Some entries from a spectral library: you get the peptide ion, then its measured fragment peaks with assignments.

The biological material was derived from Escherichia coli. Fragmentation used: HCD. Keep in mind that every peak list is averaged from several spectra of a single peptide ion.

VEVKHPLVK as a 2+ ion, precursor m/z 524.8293
90.095 <406>
101.071 <114>
102.055 <181> (imm. E)
110.071 <695> (imm. H)
113.071 <60>
120.081 <150>
129.102 <999> (y1-H2O)
130.086 <343> (y1-NH3)
136.076 <193>
137.103 <137>
137.116 <327>
147.113 <393> (y1)
155.127 <115>
167.092 <78>
175.119 <95>
183.113 <77>
183.149 <209> (PL-CO internal)
185.127 <133>
197.128 <74>
201.123 <546> (a2)
211.144 <295> (PL internal)
228.170 <126> (y2-H2O)
229.118 <507> (b2)
231.124 <498>
235.119 <178> (HP internal)
246.181 <271> (y2)
310.212 <110> (PLV internal)
330.192 <190>
347.219 <65>
359.265 <82> (y3)
388.244 <158>
447.269 <84> (HPLV internal)
456.317 <450> (y4)
458.246 <60>
468.784 <72>
476.261 <67>
575.328 <254> (b5-H2O)
593.379 <103> (y5)
721.469 <90> (y6)
803.475 <63> (b7)
Chance of being right: 0.99

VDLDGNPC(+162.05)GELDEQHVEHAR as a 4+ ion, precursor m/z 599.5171
101.071 <272> (imm. Q)
102.055 <332> (imm. E)
110.071 <872> (imm. H)
120.081 <387>
129.102 <387>
130.087 <286>
136.076 <266>
147.113 <488>
155.082 <323>
162.022 <219>
164.038 <428>
169.098 <246>
171.059 <401>
173.129 <559>
175.119 <999> (y1)
187.108 <352> (a2)
187.144 <219>
201.124 <864>
215.103 <446> (b2)
215.140 <272>
218.150 <250>
237.036 <355>
246.157 <285> (y2)
287.099 <230> (DGN internal)
334.089 <281>
374.697 <308> (y6^2)
383.216 <465> (y3)
430.215 <226> (y7-NH3^2)
512.258 <902> (y4)
560.762 <263> (y9^2)
584.234 <446>
611.328 <847> (y5)
614.276 <220> (b6)
617.301 <337> (y10^2)
710.334 <400> (y12^2)
727.411 <359>
748.385 <772> (y6)
876.443 <332> (y7)
1005.488 <315> (y8)
1120.518 <297> (y9)
Chance of being right: 0.99

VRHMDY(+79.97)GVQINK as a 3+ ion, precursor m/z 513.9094
110.072 <365> (imm. H)
120.081 <237> (b2-NH3^2)
129.103 <999> (y1-H2O)
130.087 <297> (y1-NH3)
136.076 <650> (imm. Y)
136.087 <141>
143.118 <96>
147.113 <441> (y1)
157.098 <102> (GV internal)
175.119 <191>
204.134 <300>
226.119 <221>
241.093 <86>
244.130 <106> (y2-NH3)
261.156 <379> (y2)
285.156 <111> (GVQ internal)
320.155 <329> (b5^2)
338.182 <119>
374.240 <202> (y3)
378.685 <109>
387.690 <92>
393.236 <165> (b3)
421.193 <121>
429.188 <165>
430.197 <181>
484.289 <139> (y4-H2O)
485.272 <238> (y4-NH3)
492.241 <102>
502.299 <270> (y4)
507.762 <122>
520.752 <142>
550.220 <195>
592.816 <111>
601.368 <107> (y5)
639.304 <240> (b5)
658.389 <233> (y6)
685.836 <102>
770.305 <86>
841.378 <333>
859.388 <161>
Chance of being right: 0.99